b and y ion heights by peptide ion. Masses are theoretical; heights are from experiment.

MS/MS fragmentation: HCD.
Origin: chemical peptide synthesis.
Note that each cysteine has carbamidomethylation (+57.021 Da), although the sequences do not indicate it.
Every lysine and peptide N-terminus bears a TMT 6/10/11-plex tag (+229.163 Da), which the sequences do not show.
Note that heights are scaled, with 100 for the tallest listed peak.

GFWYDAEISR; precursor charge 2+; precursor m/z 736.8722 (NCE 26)
<575.3148, 100> <y5>
<898.4297, 93> <b5>
<1098.5094, 42> <b7>
<375.2350, 29> <y3>
<175.1190, 22> <y1>
<1039.4844, 15> <y8>
<434.2601, 12> <b2>
<1298.6255, 11> <b9>
<620.3394, 10> <b3>
<1211.5934, 10> <b8>
<969.4668, 9> <b6>
<287.1917, 8> <b1>
<783.4027, 8> <b4>
<853.4050, 6> <y7>

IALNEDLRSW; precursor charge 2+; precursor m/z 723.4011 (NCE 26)
<561.3143, 100> <y4>
<885.4879, 76> <b6>
<577.8402, 17> <b8^2>
<343.2543, 16> <b1>
<414.2914, 7> <b2>
<621.3562, 6> <b9^2>
<1103.5480, 6> <y9>
<292.1292, 5> <y2>
<527.3754, 5> <b3>
<676.3413, 4> <y5>
<770.4610, 4> <b5>
<641.4184, 3> <b4>
<919.4268, 3> <y7>
<205.0972, 2> <y1>
<448.2303, 2> <y3>
<1032.5109, 2> <y8>

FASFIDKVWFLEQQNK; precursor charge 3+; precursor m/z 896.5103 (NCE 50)
<377.2386, 100> <b1>
<535.3077, 82> <b3>
<910.4872, 66> <b6>
<448.2757, 63> <b2>
<682.3762, 49> <b4>
<376.2757, 47> <y1>
<490.3187, 25> <y2>
<634.3762, 22> <b7^2>
<795.4603, 16> <b5>
<618.3773, 9> <y3>
<746.4358, 7> <y4>
<683.9104, 5> <b8^2>
<875.4784, 5> <y5>

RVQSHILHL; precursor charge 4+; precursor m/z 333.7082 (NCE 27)
<419.2483, 100> <b5^2>
<475.7903, 60> <b6^2>
<532.3323, 40> <b7^2>
<269.1608, 20> <y2>
<382.2449, 16> <y3>
<132.1019, 13> <y1>
<350.7188, 11> <b4^2>
<279.8346, 6> <b5^3>
<837.4893, 6> <b5>
<307.2028, 4> <b3^2>
<495.3289, 4> <y4>
<248.1681, 3> <y4^2>
<400.9103, 3> <b8^3>
<700.4304, 3> <b4>
<193.6393, 2> <b1^2>

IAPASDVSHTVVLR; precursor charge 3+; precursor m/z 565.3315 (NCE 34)
<784.4402, 100> <b6>
<587.3875, 77> <y5>
<414.2914, 57> <b2>
<811.4785, 48> <y7>
<175.1190, 39> <y1>
<724.4464, 37> <y6>
<362.7269, 36> <y6^2>
<486.3398, 30> <y4>
<970.5406, 28> <b8>
<406.2429, 24> <y7^2>
<582.3813, 21> <b4>
<883.5087, 18> <b7>
<288.2030, 16> <y2>
<455.7771, 16> <y8^2>
<343.2543, 15> <b1>
<604.8273, 15> <b10^2>
<387.2714, 12> <y3>
<640.8515, 12> <y12^2>
<669.4133, 12> <b5>
<703.8957, 11> <b12^2>
<676.3701, 9> <y13^2>
<554.3034, 8> <b9^2>
<654.3615, 6> <b11^2>
<910.5469, 6> <y8>
<556.8066, 5> <y10^2>
<1025.5739, 3> <y9>
<1112.6058, 2> <y10>